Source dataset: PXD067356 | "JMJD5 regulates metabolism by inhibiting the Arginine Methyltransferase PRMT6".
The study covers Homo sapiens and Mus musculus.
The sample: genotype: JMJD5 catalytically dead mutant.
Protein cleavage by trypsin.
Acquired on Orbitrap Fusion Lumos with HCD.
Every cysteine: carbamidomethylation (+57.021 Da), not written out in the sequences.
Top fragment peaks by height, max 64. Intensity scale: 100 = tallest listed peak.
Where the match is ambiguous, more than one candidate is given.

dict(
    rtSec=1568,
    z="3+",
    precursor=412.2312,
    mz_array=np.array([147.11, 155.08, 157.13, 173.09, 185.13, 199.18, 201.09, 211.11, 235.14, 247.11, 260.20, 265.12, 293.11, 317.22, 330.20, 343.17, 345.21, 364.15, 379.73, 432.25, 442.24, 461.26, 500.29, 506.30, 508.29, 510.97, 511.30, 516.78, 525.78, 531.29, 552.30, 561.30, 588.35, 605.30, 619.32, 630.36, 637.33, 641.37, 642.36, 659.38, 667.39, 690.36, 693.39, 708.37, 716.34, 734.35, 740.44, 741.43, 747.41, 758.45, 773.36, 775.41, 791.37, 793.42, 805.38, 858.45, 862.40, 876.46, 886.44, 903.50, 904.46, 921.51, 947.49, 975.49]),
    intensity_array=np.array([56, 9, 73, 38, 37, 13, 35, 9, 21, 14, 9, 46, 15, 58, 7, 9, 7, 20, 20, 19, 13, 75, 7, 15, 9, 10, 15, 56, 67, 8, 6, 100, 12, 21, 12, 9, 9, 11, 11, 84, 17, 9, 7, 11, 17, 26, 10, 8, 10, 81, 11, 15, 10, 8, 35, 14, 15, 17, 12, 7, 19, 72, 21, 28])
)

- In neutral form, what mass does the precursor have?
  That works out to 1233.672 Da: (m/z − 1.00728) × 3.

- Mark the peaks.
  - 147.11: y1
- 157.13: a2
- 173.09: int. AE-CO
- 185.13: b2
- 201.09: int. AE
- 260.20: y2
- 265.12: int. EY-CO
- 293.11: int. EY
- 317.22: y3
- 330.20: y6^2
- 343.17: int. ARN(deam)
- 364.15: int. AEY
- 379.73: y7^2
- 432.25: y4
- 442.24: int. VARN(deam)
- 461.26: y8^2
- 516.78: y9-H2O^2
- 525.78: y9^2
- 552.30: y10-H2O^2
- 561.30: y10^2
- 588.35: y5
- 642.36: y6-NH3
- 659.38: y6
- 741.43: y7-NH3
- 758.45: y7
- 921.51: y8
- 947.49: a9
- 975.49: b9

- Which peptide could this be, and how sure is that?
  LAEYVARN(deam)GLK
Confidence in the match: 98%
Also possible: none

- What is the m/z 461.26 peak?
  m/z 461.26 is identified as y8^2, representing the last 8 residues (YVARNGLK), charge 2+.